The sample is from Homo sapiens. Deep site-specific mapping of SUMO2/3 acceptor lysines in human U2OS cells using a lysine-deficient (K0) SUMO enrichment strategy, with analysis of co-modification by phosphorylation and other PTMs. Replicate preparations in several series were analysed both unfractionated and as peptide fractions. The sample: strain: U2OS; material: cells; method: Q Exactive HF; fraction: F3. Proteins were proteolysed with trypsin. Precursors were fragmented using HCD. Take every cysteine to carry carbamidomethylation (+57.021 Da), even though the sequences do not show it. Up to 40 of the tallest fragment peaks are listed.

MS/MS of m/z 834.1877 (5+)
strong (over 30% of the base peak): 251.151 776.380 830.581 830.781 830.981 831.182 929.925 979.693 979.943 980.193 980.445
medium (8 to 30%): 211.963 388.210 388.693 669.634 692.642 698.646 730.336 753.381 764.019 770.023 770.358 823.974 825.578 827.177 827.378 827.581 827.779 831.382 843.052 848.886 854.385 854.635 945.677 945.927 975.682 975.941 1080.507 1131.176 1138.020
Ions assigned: y7 (776.380), y7++ (388.693), y17++ (929.925), y18++ +T (980.445), y20++ +SI (1080.507), y21++ +D (1138.020), b2 +LH (251.151), b3 +H (388.210), b6 +HLD (753.381), b16+++ (669.634), b17+++ +S (698.646), b19+++ +IT (770.023), b21+++ +PS (831.382), precursor-NH3^5 (830.581), b19+++ isotope (770.358), precursor-NH3^5 isotope (830.781), precursor-NH3^5 2nd isotope (830.981), precursor-NH3^5 3rd isotope (831.182)
Sequence: LHHHLDHNNTHHFHNDSITPSERGEPSNEPSTETNK via the M+1 peak
Confidence: 0.80
Not ruled out: n/a